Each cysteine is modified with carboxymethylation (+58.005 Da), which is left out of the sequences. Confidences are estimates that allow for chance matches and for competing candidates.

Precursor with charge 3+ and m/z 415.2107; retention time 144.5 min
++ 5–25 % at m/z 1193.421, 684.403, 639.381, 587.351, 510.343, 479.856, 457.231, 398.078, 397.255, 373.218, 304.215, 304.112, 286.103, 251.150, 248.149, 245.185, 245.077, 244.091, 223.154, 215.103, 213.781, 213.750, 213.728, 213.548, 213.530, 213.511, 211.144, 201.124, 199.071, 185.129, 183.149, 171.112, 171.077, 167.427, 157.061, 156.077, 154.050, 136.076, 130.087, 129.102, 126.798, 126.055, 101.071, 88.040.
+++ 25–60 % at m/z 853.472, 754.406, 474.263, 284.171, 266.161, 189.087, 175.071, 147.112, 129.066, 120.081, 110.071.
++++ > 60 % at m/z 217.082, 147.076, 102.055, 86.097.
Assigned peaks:
- 147.112: y1
- 284.171: y2
- 397.255: y3
- 510.343: y4
- 639.381: y5
- 754.406: y6
- 853.472: y7
- 175.071: b2
- 129.102: y1-H2O
- 130.087: y1-NH3
- 266.161: y2-H2O
- 157.061: b2-H2O
- 244.091: b3-H2O
- 147.076: a2
- 189.087: int(SE-CO)
- 199.071: int(SE-H2O)
- 215.103: int(VD)
- 217.082: int(SE)
- 223.154: int(IH-CO)
- 245.077: int(DE)
- 251.150: int(IH)
- 286.103: int(SSE-H2O)
- 304.112: int(SSE)
- 457.231: int(VDEL)
- 86.097: immonium L/I
- 88.040: immonium D
- 102.055: immonium E
- 110.071: immonium H
Possible sequences:
* SSSEVDELIHK (confidence 99%)
Modified residues: none | Formula: C52H86N14O21 | Monoisotopic mass: 1242.6092 Da | Precursor error: +0.9 ppm | Explained intensity: 67% | Cleavages seen: 8 of 10 | Neutral mass: 1242.610 Da

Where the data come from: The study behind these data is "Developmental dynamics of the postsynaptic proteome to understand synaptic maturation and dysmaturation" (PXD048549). The study covers Callithrix jacchus and Mus musculus. Sample conditions: health: normal; time: adult; extract: postsynaptic density fraction. The protein sample was treated with trypsin for digestion. The spectra come from Q Exactive HF-X, and fragmentation was by HCD.